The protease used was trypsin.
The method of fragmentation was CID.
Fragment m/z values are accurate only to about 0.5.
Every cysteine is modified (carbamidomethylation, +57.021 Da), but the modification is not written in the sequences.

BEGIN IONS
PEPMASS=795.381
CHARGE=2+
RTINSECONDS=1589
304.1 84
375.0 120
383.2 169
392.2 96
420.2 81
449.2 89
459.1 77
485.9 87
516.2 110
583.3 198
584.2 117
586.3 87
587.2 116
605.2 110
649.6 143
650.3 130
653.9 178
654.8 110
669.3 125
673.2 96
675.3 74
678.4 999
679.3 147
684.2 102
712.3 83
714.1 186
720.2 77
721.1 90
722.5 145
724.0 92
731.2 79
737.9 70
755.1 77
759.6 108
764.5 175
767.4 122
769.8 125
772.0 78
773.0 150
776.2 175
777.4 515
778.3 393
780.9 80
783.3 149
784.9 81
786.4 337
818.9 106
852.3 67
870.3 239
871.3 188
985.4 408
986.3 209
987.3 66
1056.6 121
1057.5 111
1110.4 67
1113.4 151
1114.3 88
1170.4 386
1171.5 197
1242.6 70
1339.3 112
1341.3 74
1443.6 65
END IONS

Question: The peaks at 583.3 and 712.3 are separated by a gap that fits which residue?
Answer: Gap: 129.0 | Match: glutamate (E) | Residue mass: 129.0

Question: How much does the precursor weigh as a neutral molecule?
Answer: First m/z − 1.00728, then × 2: 1588.747 Da.

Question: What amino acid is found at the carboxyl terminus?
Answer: K, that is, lysine.

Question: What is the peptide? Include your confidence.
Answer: YAGGAGGADASESLHVK
Estimated confidence: firm, 99%
Lower-ranked matches: none found

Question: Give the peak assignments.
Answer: 383.2 y3, 449.2 a6, 459.1 b6-H2O, 583.3 y5, 587.2 b8-H2O, 605.2 b8, 678.4 y15^2, 712.3 y6, 720.2 b9, 786.4 precursor-H2O^2, 852.3 y8-H2O, 870.3 y8, 985.4 y9, 986.3 y9 iso1, 1113.4 y11, 1114.3 y11 iso1, 1170.4 y12, 1171.5 y12 iso1, 1443.6 b16

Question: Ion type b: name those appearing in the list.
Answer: b8, b9 and b16.